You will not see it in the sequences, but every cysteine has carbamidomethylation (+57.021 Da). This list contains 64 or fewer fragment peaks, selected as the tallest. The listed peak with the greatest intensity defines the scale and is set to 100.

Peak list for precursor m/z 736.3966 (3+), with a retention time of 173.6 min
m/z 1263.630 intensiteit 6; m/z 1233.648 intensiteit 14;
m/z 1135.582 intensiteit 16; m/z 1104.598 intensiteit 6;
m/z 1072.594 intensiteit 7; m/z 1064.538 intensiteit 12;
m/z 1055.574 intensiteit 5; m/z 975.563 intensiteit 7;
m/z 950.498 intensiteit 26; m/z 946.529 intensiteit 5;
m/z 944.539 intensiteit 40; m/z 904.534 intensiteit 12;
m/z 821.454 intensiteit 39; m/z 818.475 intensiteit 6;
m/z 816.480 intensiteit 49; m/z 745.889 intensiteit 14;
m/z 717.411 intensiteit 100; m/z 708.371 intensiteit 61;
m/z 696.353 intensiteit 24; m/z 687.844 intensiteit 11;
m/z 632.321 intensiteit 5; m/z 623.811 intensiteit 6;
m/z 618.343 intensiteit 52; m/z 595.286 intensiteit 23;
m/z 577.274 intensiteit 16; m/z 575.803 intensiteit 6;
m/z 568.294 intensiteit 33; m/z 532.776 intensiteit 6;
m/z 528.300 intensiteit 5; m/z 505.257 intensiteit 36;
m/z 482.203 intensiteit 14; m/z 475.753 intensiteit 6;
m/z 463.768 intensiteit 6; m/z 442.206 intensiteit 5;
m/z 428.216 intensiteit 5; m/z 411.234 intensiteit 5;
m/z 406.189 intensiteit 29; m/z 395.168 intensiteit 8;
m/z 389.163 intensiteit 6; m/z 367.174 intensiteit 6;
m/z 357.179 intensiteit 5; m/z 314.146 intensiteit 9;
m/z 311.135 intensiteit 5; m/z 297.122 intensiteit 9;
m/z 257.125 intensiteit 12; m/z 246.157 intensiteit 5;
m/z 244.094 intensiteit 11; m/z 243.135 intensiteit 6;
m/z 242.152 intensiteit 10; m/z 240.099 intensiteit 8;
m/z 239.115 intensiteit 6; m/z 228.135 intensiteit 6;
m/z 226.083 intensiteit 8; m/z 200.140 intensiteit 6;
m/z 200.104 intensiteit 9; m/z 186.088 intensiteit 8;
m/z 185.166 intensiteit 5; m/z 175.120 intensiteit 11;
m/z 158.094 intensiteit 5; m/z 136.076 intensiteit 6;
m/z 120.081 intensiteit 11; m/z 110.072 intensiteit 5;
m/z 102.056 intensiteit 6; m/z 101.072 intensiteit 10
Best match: (+42.01)-ASGHSLLLENAQQVVLVCAR
Assignment confidence: confident
Modifications: acetylation on the N-terminus
Elemental formula: C94H159N29O30S
Error: +6.9 ppm
Explained intensity: 87%
Protein: Probable imidazolonepropionase (AMDHD1, Q96NU7)
Order not shown by the fragments: A1-H4
Ions assigned:
m/z 1263.630 intensiteit 6 [b12]; m/z 1233.648 intensiteit 14 [n/a];
m/z 1135.582 intensiteit 16 [b11]; m/z 1104.598 intensiteit 6 [n/a];
m/z 1072.594 intensiteit 7 [y9]; m/z 1064.538 intensiteit 12 [b10];
m/z 1055.574 intensiteit 5 [y9-NH3]; m/z 975.563 intensiteit 7 [n/a];
m/z 950.498 intensiteit 26 [b9]; m/z 946.529 intensiteit 5 [n/a];
m/z 944.539 intensiteit 40 [y8]; m/z 904.534 intensiteit 12 [n/a];
m/z 821.454 intensiteit 39 [b8]; m/z 818.475 intensiteit 6 [n/a];
m/z 816.480 intensiteit 49 [y7]; m/z 745.889 intensiteit 14 [b14^2+];
m/z 717.411 intensiteit 100 [y6]; m/z 708.371 intensiteit 61 [b7];
m/z 696.353 intensiteit 24 [b13^2+]; m/z 687.844 intensiteit 11 [b13-NH3^2+];
m/z 632.321 intensiteit 5 [b12^2+]; m/z 623.811 intensiteit 6 [b12-NH3^2+];
m/z 618.343 intensiteit 52 [y5]; m/z 595.286 intensiteit 23 [b6];
m/z 577.274 intensiteit 16 [b6-H2O]; m/z 575.803 intensiteit 6 [n/a];
m/z 568.294 intensiteit 33 [b11^2+]; m/z 532.776 intensiteit 6 [b10^2+];
m/z 528.300 intensiteit 5 [n/a]; m/z 505.257 intensiteit 36 [y4];
m/z 482.203 intensiteit 14 [b5]; m/z 475.753 intensiteit 6 [b9^2+];
m/z 463.768 intensiteit 6 [n/a]; m/z 442.206 intensiteit 5 [int. NAQQ];
m/z 428.216 intensiteit 5 [int. LENA]; m/z 411.234 intensiteit 5 [b8^2+];
m/z 406.189 intensiteit 29 [y3]; m/z 395.168 intensiteit 8 [b4];
m/z 389.163 intensiteit 6 [y3-NH3]; m/z 367.174 intensiteit 6 [a4];
m/z 357.179 intensiteit 5 [int. LEN]; m/z 314.146 intensiteit 9 [int. NAQ];
m/z 311.135 intensiteit 5 [n/a]; m/z 297.122 intensiteit 9 [n/a];
m/z 257.125 intensiteit 12 [int. QQ]; m/z 246.157 intensiteit 5 [y2];
m/z 244.094 intensiteit 11 [int. EN]; m/z 243.135 intensiteit 6 [int. LE];
m/z 242.152 intensiteit 10 [n/a]; m/z 240.099 intensiteit 8 [b3-H2O];
m/z 239.115 intensiteit 6 [n/a]; m/z 228.135 intensiteit 6 [int. QV];
m/z 226.083 intensiteit 8 [int. EN-H2O]; m/z 200.140 intensiteit 6 [int. QV-CO];
m/z 200.104 intensiteit 9 [int. AQ]; m/z 186.088 intensiteit 8 [int. NA];
m/z 185.166 intensiteit 5 [n/a]; m/z 175.120 intensiteit 11 [y1];
m/z 158.094 intensiteit 5 [y1-NH3]; m/z 136.076 intensiteit 6 [n/a];
m/z 120.081 intensiteit 11 [n/a]; m/z 110.072 intensiteit 5 [imm. H];
m/z 102.056 intensiteit 6 [imm. E]; m/z 101.072 intensiteit 10 [imm. Q]

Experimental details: Taxonomy: Homo sapiens. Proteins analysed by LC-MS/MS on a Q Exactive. Protein cleavage by trypsin. Fragmentation was carried out by HCD.